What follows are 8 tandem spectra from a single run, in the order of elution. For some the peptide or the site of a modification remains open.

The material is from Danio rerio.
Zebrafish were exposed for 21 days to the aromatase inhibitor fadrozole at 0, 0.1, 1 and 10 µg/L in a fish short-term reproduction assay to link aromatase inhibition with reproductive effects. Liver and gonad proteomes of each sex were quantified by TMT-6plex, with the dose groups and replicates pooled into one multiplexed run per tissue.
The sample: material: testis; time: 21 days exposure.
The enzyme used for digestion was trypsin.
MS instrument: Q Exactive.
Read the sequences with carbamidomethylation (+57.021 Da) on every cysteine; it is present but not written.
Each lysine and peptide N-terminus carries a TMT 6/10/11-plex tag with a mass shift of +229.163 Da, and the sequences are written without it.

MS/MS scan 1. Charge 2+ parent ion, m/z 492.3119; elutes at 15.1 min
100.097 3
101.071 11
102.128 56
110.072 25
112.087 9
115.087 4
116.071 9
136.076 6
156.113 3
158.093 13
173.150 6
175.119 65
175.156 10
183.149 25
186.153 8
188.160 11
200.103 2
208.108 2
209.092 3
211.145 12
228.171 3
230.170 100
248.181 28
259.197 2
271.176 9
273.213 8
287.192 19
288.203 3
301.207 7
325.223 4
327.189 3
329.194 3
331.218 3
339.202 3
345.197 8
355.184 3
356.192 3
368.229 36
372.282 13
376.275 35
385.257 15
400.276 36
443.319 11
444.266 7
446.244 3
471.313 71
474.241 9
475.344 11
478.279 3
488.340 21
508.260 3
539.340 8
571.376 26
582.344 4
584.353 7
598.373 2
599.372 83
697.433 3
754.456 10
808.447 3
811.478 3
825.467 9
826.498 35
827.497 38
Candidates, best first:
- GLAQPIR (0.80)
Assignments: imm Q at 101.071, imm R-NH3 at 112.087, y1-NH3 at 158.093, y1 at 175.119, tag ion at 230.170, a1 at 259.197, y2-NH3 at 271.176, b1 at 287.192, y2 at 288.203, QPI internal at 339.202, y3-NH3 at 368.229, a2 at 372.282, y3 at 385.257, b2 at 400.276, a3 at 443.319, b3 at 471.313, a4 at 571.376, b4-NH3 at 582.344, y5 at 584.353, b4 at 599.372, y6 at 697.433

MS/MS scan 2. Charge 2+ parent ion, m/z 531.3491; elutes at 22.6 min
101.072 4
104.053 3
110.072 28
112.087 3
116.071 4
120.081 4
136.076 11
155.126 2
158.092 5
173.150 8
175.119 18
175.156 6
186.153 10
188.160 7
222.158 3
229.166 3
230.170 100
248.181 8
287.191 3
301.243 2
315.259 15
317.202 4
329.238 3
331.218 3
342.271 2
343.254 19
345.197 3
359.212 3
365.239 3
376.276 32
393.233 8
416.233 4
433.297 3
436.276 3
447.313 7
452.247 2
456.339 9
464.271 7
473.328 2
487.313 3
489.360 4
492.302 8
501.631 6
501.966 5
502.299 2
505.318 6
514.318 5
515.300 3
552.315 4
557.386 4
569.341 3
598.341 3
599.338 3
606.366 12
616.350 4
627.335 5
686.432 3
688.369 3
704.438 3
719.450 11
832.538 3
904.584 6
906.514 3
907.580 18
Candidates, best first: no confident match

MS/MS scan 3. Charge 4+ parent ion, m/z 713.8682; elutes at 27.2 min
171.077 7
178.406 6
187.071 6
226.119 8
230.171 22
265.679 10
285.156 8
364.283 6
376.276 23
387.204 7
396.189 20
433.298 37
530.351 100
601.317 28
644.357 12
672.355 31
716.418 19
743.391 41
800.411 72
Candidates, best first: none found

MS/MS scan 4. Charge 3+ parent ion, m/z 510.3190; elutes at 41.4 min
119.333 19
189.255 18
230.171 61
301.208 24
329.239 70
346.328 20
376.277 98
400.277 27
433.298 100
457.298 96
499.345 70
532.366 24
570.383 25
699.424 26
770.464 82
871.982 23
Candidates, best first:
- AVVVGDLNVGK (0.98)
Assignments: tag ion at 230.171, b1 at 301.208, y1 at 376.277, b2 at 400.277, y2 at 433.298, b3 at 499.345, y3 at 532.366, b6 at 770.464

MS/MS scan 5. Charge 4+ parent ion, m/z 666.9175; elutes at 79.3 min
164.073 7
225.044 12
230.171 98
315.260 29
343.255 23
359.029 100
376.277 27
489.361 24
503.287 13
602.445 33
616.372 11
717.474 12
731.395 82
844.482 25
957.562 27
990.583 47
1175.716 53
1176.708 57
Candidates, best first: no peptide assigned

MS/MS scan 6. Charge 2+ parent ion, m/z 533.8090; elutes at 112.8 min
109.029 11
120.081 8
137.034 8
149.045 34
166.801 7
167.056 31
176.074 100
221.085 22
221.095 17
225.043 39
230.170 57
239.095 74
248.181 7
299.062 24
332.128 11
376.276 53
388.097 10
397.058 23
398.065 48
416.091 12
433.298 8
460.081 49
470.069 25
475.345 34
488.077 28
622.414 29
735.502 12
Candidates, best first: not identified

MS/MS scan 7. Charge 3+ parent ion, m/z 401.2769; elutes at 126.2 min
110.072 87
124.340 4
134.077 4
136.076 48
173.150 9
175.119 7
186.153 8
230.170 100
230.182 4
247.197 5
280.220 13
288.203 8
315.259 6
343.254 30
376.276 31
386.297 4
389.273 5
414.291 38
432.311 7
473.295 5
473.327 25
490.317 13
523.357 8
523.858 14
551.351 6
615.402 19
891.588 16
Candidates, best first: unidentified

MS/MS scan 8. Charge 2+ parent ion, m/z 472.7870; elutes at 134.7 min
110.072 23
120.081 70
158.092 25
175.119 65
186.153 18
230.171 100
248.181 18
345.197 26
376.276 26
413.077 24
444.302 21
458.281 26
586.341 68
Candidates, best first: no confident match